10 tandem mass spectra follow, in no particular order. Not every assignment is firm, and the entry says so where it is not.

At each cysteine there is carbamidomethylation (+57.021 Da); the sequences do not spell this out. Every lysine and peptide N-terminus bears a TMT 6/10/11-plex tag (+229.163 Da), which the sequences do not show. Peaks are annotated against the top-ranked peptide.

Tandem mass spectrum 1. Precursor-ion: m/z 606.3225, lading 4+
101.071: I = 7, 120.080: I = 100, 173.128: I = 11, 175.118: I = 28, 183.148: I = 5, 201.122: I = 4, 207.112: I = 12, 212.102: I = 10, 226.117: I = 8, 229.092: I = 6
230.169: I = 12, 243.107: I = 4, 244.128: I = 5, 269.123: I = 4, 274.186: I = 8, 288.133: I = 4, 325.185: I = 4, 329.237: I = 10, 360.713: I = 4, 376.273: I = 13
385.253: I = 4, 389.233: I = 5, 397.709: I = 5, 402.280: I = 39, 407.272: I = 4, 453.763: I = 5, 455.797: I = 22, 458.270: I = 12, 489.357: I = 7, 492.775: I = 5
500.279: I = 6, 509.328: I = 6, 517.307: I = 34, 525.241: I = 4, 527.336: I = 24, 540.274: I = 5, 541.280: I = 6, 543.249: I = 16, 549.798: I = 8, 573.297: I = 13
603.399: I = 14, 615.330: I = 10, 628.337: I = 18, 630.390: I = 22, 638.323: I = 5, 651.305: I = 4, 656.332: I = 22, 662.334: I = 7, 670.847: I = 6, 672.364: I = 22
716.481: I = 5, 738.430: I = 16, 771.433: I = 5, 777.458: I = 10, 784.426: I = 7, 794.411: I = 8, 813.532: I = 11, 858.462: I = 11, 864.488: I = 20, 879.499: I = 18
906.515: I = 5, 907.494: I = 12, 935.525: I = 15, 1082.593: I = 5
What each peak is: no ion series assigned
Possible identities: no reliable match

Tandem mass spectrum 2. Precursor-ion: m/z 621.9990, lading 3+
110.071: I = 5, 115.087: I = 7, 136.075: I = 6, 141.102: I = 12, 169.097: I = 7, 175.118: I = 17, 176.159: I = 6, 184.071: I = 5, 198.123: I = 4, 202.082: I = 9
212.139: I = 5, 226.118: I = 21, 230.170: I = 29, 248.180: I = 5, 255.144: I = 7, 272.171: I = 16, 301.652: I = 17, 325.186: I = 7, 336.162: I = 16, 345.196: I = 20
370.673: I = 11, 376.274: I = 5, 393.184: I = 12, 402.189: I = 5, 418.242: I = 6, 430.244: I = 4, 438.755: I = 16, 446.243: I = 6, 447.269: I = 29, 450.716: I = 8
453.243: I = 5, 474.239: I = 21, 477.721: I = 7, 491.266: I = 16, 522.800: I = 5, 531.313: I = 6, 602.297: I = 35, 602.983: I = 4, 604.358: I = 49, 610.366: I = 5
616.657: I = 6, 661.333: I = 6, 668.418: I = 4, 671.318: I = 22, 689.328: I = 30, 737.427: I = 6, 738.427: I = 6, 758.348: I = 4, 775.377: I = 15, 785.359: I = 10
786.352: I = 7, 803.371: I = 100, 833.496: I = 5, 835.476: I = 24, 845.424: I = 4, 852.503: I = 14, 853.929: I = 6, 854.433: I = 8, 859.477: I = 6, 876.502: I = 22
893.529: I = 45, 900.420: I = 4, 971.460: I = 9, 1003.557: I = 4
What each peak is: no ion series assigned
Possible identities: no reliable match

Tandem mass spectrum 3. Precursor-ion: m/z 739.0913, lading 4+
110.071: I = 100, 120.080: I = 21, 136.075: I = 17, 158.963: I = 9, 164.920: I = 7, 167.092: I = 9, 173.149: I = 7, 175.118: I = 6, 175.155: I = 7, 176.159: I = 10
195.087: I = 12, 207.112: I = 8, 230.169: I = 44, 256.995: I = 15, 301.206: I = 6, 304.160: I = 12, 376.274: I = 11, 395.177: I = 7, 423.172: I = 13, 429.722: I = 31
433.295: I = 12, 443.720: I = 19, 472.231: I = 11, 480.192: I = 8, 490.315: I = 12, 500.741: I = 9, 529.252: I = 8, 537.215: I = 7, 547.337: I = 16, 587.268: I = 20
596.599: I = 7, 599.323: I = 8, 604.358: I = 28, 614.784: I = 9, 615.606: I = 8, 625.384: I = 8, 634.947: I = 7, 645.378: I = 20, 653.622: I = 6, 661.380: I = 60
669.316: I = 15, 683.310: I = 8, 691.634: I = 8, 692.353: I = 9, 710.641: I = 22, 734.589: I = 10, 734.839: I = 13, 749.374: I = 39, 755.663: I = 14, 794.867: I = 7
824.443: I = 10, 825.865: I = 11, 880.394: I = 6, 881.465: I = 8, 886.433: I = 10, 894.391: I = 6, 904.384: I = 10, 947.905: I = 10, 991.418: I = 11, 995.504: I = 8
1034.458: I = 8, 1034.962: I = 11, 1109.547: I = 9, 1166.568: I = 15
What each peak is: no ion series assigned
Possible identities: unassigned

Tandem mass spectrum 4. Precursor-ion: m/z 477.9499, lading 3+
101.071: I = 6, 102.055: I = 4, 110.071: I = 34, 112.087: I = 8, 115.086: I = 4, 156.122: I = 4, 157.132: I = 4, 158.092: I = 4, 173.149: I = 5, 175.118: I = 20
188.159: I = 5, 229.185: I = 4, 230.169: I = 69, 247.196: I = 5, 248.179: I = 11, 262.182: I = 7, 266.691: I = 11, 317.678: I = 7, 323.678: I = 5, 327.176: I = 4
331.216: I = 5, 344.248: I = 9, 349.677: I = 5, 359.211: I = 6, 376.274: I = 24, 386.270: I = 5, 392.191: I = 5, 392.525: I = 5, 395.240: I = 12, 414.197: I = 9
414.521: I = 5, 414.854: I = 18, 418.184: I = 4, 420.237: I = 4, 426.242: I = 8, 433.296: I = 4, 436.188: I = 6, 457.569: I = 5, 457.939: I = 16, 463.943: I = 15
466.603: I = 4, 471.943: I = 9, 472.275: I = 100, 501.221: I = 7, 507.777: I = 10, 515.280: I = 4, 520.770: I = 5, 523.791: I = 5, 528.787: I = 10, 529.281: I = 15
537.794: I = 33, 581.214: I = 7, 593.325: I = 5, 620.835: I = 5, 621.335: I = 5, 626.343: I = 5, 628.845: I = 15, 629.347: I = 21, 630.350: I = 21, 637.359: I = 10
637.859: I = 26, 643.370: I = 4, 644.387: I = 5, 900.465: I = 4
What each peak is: immonium Q = 101.071 | immonium E = 102.055 | immonium R-NH3 = 112.087 | tag ion = 230.169 | y2(2+) = 266.691 | y3(2+) = 331.216 | y1 = 376.274 | b1 = 386.270 | y4(2+) = 395.240 | precursor-H2O(3+) = 471.943 | precursor-NH3(3+) = 472.275 | y6-NH3(2+) = 515.280 | y6(2+) = 523.791 | b6(2+) = 528.787 | b3-NH3 = 626.343 | b3 = 643.370 | y3-NH3 = 644.387 | b5 = 900.465
Possible identities: {"RQEQERK": 0.60}

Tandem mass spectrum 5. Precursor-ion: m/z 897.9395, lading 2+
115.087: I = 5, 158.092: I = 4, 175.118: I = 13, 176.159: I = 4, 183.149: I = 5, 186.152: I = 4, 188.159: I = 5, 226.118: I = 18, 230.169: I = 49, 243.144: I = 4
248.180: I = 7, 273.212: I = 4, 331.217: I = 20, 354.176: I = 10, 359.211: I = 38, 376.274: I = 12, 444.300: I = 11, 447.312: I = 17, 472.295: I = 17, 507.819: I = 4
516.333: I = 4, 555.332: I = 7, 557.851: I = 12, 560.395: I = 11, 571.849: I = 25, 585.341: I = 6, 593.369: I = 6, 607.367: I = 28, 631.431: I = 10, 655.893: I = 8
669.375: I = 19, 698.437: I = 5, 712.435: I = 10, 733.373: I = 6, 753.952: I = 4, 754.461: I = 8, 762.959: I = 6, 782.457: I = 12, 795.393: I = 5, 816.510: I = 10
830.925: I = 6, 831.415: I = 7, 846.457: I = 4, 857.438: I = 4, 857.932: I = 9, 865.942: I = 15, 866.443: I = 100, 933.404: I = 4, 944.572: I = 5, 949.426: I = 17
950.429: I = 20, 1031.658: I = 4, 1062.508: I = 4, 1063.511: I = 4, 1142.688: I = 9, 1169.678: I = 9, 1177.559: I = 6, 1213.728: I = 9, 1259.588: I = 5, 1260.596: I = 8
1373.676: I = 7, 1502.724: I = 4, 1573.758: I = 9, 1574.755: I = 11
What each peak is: no ion series assigned
Possible identities: unidentified

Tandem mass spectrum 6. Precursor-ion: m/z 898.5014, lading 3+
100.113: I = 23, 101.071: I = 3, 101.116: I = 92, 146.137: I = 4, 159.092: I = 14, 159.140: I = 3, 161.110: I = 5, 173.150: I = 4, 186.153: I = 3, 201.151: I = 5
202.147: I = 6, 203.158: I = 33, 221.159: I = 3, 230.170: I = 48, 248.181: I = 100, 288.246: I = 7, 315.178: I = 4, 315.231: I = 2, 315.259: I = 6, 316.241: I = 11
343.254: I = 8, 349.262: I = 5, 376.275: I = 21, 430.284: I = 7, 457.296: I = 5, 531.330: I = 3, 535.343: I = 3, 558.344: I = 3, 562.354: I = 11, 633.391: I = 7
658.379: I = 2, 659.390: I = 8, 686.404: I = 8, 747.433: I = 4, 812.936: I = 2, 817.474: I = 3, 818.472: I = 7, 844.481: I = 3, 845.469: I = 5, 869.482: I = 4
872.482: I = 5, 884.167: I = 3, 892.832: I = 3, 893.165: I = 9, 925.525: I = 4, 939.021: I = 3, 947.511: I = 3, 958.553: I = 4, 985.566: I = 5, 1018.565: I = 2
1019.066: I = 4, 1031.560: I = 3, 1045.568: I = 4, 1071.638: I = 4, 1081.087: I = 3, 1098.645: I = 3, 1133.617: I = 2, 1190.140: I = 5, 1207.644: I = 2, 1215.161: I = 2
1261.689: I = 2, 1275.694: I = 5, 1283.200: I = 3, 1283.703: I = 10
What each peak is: no ion series assigned
Possible identities: no peptide assigned

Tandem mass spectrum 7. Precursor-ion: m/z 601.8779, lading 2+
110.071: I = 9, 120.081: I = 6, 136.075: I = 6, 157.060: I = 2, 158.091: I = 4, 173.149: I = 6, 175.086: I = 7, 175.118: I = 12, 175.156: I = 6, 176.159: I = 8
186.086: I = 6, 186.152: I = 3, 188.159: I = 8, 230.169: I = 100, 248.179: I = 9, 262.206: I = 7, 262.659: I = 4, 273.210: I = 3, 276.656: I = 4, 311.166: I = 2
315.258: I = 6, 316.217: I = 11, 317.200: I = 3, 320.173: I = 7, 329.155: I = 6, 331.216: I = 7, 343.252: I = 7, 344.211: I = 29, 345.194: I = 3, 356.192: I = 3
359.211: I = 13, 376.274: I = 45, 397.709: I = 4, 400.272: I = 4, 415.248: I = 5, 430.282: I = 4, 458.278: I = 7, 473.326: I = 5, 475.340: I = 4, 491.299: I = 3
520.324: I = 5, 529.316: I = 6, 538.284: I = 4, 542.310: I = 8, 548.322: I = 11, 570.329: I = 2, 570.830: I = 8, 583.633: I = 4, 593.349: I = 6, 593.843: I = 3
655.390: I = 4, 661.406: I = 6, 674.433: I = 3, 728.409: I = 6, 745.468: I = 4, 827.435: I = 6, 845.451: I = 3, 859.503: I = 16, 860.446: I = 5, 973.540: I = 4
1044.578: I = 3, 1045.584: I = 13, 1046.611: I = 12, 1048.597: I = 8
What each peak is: tag ion = 230.169 | a1 = 317.200 | b1 = 345.194 | y1 = 376.274 | a2 = 430.282 | b2 = 458.278 | y2 = 475.340 | b3 = 529.316 | y4 = 674.433 | b5 = 728.409 | y5 = 745.468
Possible identities: {"DLAAQVK": 0.50}

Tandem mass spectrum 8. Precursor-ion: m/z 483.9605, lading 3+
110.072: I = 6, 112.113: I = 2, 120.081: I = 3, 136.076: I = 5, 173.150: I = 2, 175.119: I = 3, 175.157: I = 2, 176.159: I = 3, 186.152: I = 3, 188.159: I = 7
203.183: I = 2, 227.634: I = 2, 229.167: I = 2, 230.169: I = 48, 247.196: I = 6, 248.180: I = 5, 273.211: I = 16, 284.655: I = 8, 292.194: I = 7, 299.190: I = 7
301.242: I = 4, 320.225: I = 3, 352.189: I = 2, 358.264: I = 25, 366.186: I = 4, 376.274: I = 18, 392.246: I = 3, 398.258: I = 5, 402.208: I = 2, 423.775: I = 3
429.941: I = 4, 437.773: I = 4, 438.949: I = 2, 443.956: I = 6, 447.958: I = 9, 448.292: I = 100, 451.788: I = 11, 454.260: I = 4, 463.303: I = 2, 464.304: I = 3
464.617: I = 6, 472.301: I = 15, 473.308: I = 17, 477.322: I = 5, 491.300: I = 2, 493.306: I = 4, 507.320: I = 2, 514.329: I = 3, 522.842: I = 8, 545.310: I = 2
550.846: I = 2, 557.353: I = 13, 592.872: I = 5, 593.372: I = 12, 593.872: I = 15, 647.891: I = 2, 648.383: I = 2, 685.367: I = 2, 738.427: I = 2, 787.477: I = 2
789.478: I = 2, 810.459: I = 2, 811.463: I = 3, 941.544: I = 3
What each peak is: no ion series assigned
Possible identities: not identified

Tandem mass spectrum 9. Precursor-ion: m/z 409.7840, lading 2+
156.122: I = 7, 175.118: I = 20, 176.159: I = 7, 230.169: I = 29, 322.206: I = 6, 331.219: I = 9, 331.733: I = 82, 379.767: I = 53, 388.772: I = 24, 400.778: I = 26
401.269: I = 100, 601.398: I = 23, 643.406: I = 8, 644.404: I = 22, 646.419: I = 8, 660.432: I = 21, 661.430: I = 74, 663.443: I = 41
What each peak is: no ion series assigned
Possible identities: unidentified

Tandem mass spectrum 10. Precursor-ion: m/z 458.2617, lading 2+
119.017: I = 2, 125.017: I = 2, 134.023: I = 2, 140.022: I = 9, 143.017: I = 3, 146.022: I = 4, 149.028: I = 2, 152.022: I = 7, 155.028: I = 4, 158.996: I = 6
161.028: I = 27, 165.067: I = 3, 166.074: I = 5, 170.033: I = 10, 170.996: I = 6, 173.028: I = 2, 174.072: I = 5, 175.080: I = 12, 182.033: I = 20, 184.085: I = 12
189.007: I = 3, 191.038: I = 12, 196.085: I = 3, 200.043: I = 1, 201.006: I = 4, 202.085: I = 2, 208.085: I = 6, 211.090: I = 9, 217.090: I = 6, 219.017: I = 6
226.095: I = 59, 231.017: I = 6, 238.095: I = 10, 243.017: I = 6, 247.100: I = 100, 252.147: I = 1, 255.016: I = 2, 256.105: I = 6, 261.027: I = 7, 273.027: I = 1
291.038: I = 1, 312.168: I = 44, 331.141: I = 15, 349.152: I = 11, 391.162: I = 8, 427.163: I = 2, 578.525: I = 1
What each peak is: no ion series assigned
Possible identities: no reliable match

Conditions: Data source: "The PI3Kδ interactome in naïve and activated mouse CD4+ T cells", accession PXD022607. The sample under study is from Mus musculus. Protein cleavage by trypsin. Mass spectrometer: Q Exactive Plus. Fragmentation method: HCD.